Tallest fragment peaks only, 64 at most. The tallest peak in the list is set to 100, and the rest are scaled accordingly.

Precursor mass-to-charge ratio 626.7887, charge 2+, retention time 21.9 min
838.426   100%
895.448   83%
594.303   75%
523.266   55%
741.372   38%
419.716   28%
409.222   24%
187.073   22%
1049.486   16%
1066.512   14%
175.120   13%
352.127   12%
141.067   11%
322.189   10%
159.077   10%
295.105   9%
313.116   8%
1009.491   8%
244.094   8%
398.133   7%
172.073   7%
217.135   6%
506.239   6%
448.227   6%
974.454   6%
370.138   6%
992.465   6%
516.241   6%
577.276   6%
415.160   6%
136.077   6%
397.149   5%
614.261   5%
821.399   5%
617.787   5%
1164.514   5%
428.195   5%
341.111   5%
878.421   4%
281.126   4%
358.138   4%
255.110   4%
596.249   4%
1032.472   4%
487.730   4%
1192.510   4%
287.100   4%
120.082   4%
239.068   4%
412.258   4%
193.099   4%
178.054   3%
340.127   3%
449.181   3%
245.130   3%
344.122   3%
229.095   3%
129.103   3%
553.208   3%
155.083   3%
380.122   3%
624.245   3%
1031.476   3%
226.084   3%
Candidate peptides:
1. ADGNGPFANSFR	99%
Mods: none; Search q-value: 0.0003; Organism: Kuenenia stuttgartiensis; Residues whose order the peaks leave open: A1-D2
Peak assignments:
838.426   100% <y7>
895.448   83% <y8>
594.303   75% <y5>
523.266   55% <y4>
741.372   38% <y6>
419.716   28% <y7++>
409.222   24% <y3>
187.073   22% <b2>
1049.486   16% <y10-NH3>
1066.512   14% <y10>
175.120   13% <y1>
352.127   12% <n/a>
141.067   11% <n/a>
322.189   10% <y2>
159.077   10% <a2>
295.105   9% <n/a>
313.116   8% <n/a>
1009.491   8% <y9>
244.094   8% <b3>
398.133   7% <b5-NH3>
172.073   7% <int GN>
217.135   6% <int PF-CO>
506.239   6% <y4-NH3>
448.227   6% <y8++>
974.454   6% <n/a>
370.138   6% <n/a>
992.465   6% <y9-NH3>
516.241   6% <n/a>
577.276   6% <y5-NH3>
415.160   6% <b5>
136.077   6% <n/a>
397.149   5% <b5-H2O>
614.261   5% <n/a>
821.399   5% <y7-NH3>
617.787   5% <prec-H2O++>
1164.514   5% <y11-NH3>
428.195   5% <n/a>
341.111   5% <b4-NH3>
878.421   4% <y8-NH3>
281.126   4% <n/a>
358.138   4% <b4>
255.110   4% <n/a>
596.249   4% <n/a>
1032.472   4% <n/a>
487.730   4% <n/a>
1192.510   4% <n/a>
287.100   4% <int DGN>
120.082   4% <F immonium>
239.068   4% <n/a>
412.258   4% <n/a>
193.099   4% <n/a>
178.054   3% <n/a>
340.127   3% <b4-H2O>
449.181   3% <n/a>
245.130   3% <int PF>
344.122   3% <int DGNG>
229.095   3% <int GNG>
129.103   3% <n/a>
553.208   3% <n/a>
155.083   3% <int GP>
380.122   3% <n/a>
624.245   3% <n/a>
1031.476   3% <n/a>
226.084   3% <b3-H2O>

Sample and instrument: Material from Candidatus Kuenenia stuttgartensis was analysed. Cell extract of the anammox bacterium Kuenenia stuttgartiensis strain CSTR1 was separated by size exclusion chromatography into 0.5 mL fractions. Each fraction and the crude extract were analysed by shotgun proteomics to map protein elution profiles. Proteolytic enzyme: trypsin. Run on Orbitrap Fusion, fragmented with HCD.